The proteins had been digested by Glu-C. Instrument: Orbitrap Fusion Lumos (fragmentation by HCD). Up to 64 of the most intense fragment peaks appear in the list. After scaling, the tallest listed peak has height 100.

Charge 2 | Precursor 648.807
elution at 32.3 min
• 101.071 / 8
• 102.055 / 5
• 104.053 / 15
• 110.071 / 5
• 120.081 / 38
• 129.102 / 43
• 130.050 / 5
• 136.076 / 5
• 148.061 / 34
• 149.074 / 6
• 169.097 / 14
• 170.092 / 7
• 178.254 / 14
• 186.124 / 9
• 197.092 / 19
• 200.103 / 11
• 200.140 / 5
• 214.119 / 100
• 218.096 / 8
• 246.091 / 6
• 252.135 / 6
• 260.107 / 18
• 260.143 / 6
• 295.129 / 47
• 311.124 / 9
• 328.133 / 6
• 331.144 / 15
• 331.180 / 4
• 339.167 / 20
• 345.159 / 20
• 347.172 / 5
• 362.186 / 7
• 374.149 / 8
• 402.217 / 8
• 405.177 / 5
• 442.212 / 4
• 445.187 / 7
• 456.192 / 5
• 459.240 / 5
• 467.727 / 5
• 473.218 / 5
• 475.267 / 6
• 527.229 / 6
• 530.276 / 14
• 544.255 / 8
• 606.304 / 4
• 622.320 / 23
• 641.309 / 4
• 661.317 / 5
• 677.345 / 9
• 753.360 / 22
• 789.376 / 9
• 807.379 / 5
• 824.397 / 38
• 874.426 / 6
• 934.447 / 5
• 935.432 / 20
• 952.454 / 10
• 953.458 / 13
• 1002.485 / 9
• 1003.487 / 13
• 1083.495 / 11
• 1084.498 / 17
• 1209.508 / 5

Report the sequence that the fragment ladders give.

A precursor at m/z 648.807 with charge 2+ means a neutral mass of 1295.599 Da.

The y ladder begins at 19.018 (water plus a proton) and is read from the C-terminus:
y1 148.061: +129.043 = E
y2 295.129: +147.068 = F
y ion 622.320: +327.191 = a gap of unknown composition
y ion 753.360: +131.040 = M
y ion 824.397: +71.037 = A
y ion 952.454: +128.057 = Q
y ion 1083.495: +131.041 = M
Going from the last y ion to the whole peptide (MH+): 213.11 = possibly G + R, or N + V

With a proton (1.007) as the starting point, the b ladder from the N-terminus reads:
b2 214.119: +213.112 = possibly G + R, or N + V
b3 345.159: +131.040 = M
b4 473.218: +128.059 = Q
b5 544.255: +71.037 = A
b ion 874.426: +330.171 = a gap of unknown composition
b ion 1002.485: +128.059 = Q
From the last b ion to the whole peptide (MH+ - H2O): 276.11 = possibly E + F

Between the cleavages of b 874.426 and y 622.320, by the precursor mass: 199.13 = possibly A + K

Putting the steps together: <213.112>MQAM<199.13>QFE. This is not a full sequence.

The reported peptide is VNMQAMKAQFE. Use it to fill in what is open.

213.112 Da is VN, whose residues add up to 213.111.
199.13 Da is KA, whose residues add up to 199.132.
Peptide mass: 1295.600 Da (calculated).

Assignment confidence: very strong, 99%
Interpreted peaks:
Q immonium 101.071
E immonium 102.055
M immonium 104.053
F immonium 120.081
y1-H2O 130.050
y1 148.061
a2 186.124
b2-NH3 197.092
internal QA 200.103
internal KA 200.140
b2 214.119
internal NM-CO 218.096
internal NM 246.091
internal MQ 260.107
internal MK 260.143
y2 295.129
b3-NH3 328.133
internal MQA 331.144
internal AMK 331.180
b3 345.159
internal AQF 347.172
internal NMQ 374.149
internal AMKA 402.217
y3-H2O 405.177
internal NMQA 445.187
b4-NH3 456.192
internal QAMK 459.240
y8-H2O(2+) 467.727
b4 473.218
internal KAQF 475.267
b5-NH3 527.229
b5 544.255
y5 622.320
y6 753.360
y7-NH3 807.379
y7 824.397
b8 874.426
y8-H2O 934.447
y8-NH3 935.432
y8 952.454
b9 1002.485
y9 1083.495